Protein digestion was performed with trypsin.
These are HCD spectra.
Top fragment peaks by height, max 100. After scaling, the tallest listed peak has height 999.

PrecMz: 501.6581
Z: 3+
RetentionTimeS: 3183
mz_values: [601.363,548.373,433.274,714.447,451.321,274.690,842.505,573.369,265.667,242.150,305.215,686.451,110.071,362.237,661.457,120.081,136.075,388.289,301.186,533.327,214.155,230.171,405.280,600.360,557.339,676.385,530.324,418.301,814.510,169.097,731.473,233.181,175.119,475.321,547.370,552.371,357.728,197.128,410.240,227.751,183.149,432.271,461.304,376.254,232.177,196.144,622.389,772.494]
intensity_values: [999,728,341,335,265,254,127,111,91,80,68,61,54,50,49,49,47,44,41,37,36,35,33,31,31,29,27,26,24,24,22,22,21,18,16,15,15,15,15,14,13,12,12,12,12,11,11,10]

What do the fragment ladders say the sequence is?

Precursor m/z = 501.6581, charge = 3+, neutral mass = 1501.952 Da.

y ions in order from the C-terminus, measured from water plus a proton (19.018):
y1 451.321: +432.303 = K(+304.21)
y2 548.373: +97.052 = P
y3 661.457: +113.084 = L/I
Remaining mass between the last y ion and MH+: 841.50 = a stretch that the mass alone does not identify

b ions in order from the N-terminus, measured from a proton (1.007):
b1 362.237: +361.230 = G with the terminal +304.21
b2 433.274: +71.037 = A
b3 530.324: +97.050 = P
b4 601.363: +71.039 = A
b5 714.447: +113.084 = L/I
b6 842.505: +128.058 = Q
The gap from the last b ion to the whole peptide (MH+, less water) is 642.44, which corresponds to a stretch that the mass alone does not identify

For the matched peptide, (tmtpro)-GAPALQLPK(tmtpro), the calculated mass is 1501.948 Da. The steps do not tell L from I, so the letters chosen there are not shown by the ladders.

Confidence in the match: 0.99
Peak labels: b(4) = 601.363; y(2) = 548.373; b(2) = 433.274; b(5) = 714.447; y(1) = 451.321; y(2)^2 = 274.690; b(6) = 842.505; a(4) = 573.369; internal LQ = 242.150; intact tag = 305.215; a(5) = 686.451; b(1) = 362.237; y(3) = 661.457; internal LQ-28 = 214.155; a(2) = 405.280; b(3) = 530.324; a(6) = 814.510; internal AP = 169.097; internal PALQ = 410.240; y(4)-17 = 772.494